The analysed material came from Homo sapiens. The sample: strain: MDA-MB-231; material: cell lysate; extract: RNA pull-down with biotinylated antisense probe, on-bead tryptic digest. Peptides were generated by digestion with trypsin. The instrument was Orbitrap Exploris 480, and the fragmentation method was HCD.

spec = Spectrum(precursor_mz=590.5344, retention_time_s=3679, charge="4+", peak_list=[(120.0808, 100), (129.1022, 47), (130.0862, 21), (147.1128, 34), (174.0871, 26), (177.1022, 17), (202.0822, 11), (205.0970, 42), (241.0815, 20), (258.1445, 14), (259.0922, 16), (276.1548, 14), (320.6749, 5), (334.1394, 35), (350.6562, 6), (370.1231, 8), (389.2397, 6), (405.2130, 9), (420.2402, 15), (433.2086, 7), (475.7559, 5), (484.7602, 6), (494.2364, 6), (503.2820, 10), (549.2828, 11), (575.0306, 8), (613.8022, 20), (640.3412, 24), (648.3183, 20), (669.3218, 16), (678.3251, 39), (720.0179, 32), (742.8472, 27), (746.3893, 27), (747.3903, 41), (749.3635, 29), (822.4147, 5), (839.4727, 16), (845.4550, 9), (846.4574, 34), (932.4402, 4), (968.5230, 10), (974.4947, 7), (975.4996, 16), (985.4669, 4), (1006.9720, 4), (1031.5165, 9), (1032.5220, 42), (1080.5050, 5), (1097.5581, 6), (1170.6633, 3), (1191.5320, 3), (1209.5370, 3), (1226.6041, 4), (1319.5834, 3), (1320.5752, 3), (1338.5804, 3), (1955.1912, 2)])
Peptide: NSFREQLEEEEEAKHNLEK - 99%
Modifications: none; Explained intensity: 58%; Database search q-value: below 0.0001; Protein's organism: Homo sapiens; Observed mass: 2358.108 Da; Order not fixed by the main ion series: N1-S2, F3-L7, A13-K14
Annotated peaks:
| m/z | ion |
|---|---|
| 120.08 | imm F |
| 129.10 | y1-H2O |
| 678.33 | y11++ |
| 147.11 | y1 |
| 720.02 | y17+++ |
| 742.85 | y12++ |
| 174.09 | a2 |
| 640.34 | y5 |
| 130.09 | y1-NH3 |
| 613.80 | y10++ |
| 241.08 | internal EE-H2O |
| 839.47 | y7 |
| 669.32 | y11-H2O++ |
| 259.09 | internal EE |
| 420.24 | y7++ |
| 276.15 | y2 |
| 258.14 | y2-H2O |
| 549.28 | y9++ |
| 202.08 | b2 |
| 968.52 | y8 |
| 503.28 | y4 |
| 1097.56 | y9 |
| 494.24 | internal HNLE |
| 484.76 | y8++ |
| 389.24 | y3 |
| 475.76 | y8-H2O++ |
| 320.67 | y5++ |
| 1226.60 | y10 |